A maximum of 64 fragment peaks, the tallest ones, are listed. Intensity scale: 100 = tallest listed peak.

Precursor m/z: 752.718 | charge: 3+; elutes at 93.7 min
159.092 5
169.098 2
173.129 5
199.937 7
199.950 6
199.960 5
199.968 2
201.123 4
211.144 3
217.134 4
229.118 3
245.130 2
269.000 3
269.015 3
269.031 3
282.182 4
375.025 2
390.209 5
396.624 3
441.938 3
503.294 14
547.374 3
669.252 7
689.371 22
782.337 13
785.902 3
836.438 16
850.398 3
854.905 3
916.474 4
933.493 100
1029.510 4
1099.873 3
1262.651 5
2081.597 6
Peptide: IDFGDYALVSLEPFWLTNR (confidence 90%)
Mods: none
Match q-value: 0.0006
Measured neutral mass: 2255.132 Da
Residues whose order the peaks leave open: I1-D2, F3-A7, L8-V9, S10-E12, T17-R19
Peak annotations: 390.209 is y3 | 503.294 is y4 | 689.371 is y5 | 836.438 is y6 | 933.493 is y7 | 1262.651 is y10 | 229.118 is b2 | 782.337 is b7 | 916.474 is y7-17 | 201.123 is a2 | 217.134 is int(PF-28) | 245.130 is int(PF) | 159.092 is Imm-W

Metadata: enzyme=trypsin. Instrument: Q Exactive.